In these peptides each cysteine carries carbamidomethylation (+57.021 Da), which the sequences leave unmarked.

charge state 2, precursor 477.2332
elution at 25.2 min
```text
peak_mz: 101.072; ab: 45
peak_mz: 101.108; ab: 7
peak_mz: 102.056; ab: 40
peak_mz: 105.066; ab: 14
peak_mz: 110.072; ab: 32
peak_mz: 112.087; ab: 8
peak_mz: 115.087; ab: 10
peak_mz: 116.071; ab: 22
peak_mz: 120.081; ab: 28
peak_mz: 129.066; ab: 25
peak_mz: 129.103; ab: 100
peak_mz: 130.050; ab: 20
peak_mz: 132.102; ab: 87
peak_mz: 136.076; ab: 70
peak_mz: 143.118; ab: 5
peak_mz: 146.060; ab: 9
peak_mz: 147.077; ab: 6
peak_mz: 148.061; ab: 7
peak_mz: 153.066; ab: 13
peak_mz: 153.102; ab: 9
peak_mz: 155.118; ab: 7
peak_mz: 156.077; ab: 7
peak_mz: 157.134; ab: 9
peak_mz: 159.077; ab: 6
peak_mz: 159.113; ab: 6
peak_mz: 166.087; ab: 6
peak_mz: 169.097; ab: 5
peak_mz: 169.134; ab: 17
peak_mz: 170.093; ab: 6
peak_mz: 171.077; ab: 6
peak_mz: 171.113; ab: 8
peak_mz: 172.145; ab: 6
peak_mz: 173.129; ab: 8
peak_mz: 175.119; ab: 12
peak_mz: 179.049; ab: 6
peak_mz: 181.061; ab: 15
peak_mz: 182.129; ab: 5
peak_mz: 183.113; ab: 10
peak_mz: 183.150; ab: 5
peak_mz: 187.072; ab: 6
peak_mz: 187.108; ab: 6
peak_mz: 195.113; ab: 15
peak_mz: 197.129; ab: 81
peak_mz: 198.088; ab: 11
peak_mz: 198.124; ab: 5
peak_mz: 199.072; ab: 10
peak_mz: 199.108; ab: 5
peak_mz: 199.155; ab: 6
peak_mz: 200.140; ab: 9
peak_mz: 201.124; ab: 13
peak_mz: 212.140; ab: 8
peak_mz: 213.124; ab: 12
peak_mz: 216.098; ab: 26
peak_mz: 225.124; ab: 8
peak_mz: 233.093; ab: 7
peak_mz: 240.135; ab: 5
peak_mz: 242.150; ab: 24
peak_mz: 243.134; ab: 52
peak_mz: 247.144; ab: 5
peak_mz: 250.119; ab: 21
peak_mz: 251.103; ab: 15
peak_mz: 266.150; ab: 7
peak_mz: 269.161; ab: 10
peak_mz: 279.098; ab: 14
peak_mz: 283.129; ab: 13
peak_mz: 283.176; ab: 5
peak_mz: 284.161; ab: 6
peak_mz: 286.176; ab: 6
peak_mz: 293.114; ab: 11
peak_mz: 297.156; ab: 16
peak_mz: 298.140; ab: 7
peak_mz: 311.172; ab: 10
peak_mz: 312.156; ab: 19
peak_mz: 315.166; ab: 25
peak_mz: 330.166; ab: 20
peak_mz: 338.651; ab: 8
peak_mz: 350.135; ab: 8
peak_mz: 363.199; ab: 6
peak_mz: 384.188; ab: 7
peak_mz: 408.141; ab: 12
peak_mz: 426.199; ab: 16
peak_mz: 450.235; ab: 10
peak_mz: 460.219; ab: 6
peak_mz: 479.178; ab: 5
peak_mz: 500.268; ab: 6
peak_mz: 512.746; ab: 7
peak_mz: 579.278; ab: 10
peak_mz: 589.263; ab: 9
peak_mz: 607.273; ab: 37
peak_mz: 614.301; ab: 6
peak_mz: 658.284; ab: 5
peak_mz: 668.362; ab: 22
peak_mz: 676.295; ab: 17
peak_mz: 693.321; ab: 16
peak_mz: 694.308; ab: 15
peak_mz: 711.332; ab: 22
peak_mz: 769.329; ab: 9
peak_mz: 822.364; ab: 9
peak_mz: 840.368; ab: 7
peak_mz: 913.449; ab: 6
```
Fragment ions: y1 (132.102), b2 (200.140), b3 (315.166), b5 (607.273), b6 (694.308), b7 (822.364), y2-H2O (242.150), y2-NH3 (243.134), y3-NH3 (330.166), b2-H2O (182.129), b2-NH3 (183.113), b3-H2O (297.156), b3-NH3 (298.140), b4-H2O (460.219), b5-H2O (589.263), b6-H2O (676.295), b6-H2O^2 (338.651), a1 (101.108), a2 (172.145), a5 (579.278), internal ADY (350.135), internal DYE (408.141), internal ADYE (479.178), imm(Q) (101.072), imm(E) (102.056), imm(Y) (136.076)
Putative IDs:
* KADYESQI [high, 99%]
PTMs: none
Elemental formula: C41H64N10O16
Theoretical neutral mass: 952.4502 Da
Precursor mass error: +1.8 ppm
Share of listed intensity explained: 37%
Bonds covered: 5 of 7
Measured neutral mass: 952.452 Da
Order not shown by the fragments: K1-A2, Y4-E5

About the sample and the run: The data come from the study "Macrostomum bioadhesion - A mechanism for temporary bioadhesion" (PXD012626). Sample organism: Macrostomum lignano. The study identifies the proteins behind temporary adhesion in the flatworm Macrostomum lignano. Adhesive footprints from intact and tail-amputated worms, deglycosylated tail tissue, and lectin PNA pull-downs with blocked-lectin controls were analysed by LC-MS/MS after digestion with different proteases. Recorded for this sample: strain: DV1; material: tail tissue; extract: deglycosylated. Protease: Lys-N. MS instrument: Q Exactive | fragmentation: HCD.